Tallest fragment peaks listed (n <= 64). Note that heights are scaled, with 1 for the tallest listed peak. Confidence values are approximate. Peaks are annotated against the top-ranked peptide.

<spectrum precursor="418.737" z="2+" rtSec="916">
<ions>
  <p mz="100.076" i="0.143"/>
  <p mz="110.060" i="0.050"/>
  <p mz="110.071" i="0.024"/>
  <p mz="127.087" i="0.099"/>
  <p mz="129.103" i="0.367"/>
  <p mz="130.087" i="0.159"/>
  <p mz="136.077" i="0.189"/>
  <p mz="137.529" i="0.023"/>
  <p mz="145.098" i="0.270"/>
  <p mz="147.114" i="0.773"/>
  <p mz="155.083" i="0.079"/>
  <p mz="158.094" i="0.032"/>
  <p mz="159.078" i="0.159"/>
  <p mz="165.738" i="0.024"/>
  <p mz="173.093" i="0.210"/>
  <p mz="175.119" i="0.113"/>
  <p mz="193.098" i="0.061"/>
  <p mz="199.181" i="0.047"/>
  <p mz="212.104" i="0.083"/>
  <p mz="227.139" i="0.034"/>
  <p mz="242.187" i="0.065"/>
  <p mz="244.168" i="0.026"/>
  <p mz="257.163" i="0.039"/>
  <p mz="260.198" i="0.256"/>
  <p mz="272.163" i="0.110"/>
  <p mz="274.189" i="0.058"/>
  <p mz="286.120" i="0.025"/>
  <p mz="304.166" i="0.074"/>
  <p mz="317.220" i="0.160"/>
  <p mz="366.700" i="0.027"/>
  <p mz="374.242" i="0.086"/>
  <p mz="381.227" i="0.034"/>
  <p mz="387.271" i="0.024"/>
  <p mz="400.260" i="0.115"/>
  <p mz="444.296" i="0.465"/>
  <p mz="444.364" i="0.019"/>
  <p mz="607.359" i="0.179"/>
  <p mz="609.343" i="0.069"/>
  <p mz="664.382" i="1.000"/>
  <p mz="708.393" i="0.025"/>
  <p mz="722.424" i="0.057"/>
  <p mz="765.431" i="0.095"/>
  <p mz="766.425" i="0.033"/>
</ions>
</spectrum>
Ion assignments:
136.077 → Imm-Y
145.098 → a2
155.083 → b2-H2O
158.094 → y1-NH3
159.078 → int(TG)
173.093 → b2
175.119 → y1
212.104 → b3-H2O
257.163 → y2-NH3
274.189 → y2
387.271 → y3
444.296 → y4
607.359 → y5
664.382 → y6
765.431 → y7
Candidate peptides: {"ATGYGLVR": 0.99}
Modifications: none | Chemical formula: C37H61N11O11 | Calculated mass: 835.4552 Da | Explained intensity: 50% | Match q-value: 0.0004 | From protein: Crossover junction endodeoxyribonuclease RuvC (ruvC, A0A4P6HVA8) | Position in protein: 18-25 | Precursor neutral mass: 835.459 Da

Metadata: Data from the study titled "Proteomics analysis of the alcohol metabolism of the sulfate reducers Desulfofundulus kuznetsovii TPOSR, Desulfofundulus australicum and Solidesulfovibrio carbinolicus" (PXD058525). Conditions of this sample: material: cells; genotype: wild type; treatment: electron donor: ethanol; dose: 20 mM; medium: sulfate basal medium with cobalt and vitamin B12; time: mid-exponential phase. Protease used: trypsin. The mass spectrometer used was Orbitrap Exploris 480, with HCD as the fragmentation method.